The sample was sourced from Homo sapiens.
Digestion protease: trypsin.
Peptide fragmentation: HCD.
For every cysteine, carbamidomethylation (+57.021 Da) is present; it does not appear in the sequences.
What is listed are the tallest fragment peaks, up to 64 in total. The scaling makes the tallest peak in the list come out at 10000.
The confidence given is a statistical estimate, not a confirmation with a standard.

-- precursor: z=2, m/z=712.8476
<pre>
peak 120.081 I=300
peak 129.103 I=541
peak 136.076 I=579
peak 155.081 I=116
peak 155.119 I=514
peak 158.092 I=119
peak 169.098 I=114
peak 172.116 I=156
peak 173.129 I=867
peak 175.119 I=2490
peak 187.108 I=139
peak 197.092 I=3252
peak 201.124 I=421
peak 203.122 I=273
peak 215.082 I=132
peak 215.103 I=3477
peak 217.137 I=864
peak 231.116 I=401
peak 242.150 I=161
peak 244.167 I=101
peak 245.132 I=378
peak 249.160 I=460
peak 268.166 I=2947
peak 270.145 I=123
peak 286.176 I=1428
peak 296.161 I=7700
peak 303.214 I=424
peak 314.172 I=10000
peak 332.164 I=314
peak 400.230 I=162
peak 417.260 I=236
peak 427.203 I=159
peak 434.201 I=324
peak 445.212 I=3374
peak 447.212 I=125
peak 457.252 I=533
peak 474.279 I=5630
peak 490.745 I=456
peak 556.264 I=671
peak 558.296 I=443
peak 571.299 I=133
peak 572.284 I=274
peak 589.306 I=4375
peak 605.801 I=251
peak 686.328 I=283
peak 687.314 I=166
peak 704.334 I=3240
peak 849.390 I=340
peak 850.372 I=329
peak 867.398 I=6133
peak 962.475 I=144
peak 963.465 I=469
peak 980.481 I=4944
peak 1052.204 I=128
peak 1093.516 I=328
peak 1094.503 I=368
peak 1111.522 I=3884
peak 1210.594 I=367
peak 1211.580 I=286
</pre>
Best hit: [Acetyl]-ATVMLYDDGNKR
How sure: 0.99
Other possibilities: none in contention
Mods: acetylation on the N-terminus
Chemical formula: C60H97N17O21S
Monoisotopic mass: 1423.6766 Da
Explained intensity: 91%
Bond coverage: 10 of 11
Protein's organism: Homo sapiens
Observed mass: 1423.681 Da
Stretches of unproven order: A1-T2
Peak assignments:
* 136.08 = immonium Y
* 158.09 = y1-NH3
* 173.13 = int. TV-CO
* 175.12 = y1
* 187.11 = a2
* 197.09 = b2-H2O
* 201.12 = int. TV
* 203.12 = int. VM-CO
* 215.10 = b2
* 217.14 = int. ML-CO
* 231.12 = int. VM
* 245.13 = int. ML
* 286.18 = a3
* 296.16 = b3-H2O
* 303.21 = y2
* 314.17 = b3
* 332.16 = int. TVM
* 400.23 = y3-NH3
* 417.26 = y3
* 427.20 = b4-H2O
* 434.20 = y7(2+)
* 445.21 = b4
* 457.25 = y4-NH3
* 474.28 = y4
* 490.75 = y8(2+)
* 556.26 = y9(2+)
* 558.30 = b5
* 571.30 = y5-H2O
* 572.28 = y5-NH3
* 589.31 = y5
* 605.80 = y10(2+)
* 686.33 = y6-H2O
* 687.31 = y6-NH3
* 704.33 = y6
* 849.39 = y7-H2O
* 850.37 = y7-NH3
* 867.40 = y7
* 962.48 = y8-H2O
* 980.48 = y8
* 1093.52 = y9-H2O
* 1094.50 = y9-NH3
* 1111.52 = y9
* 1210.59 = y10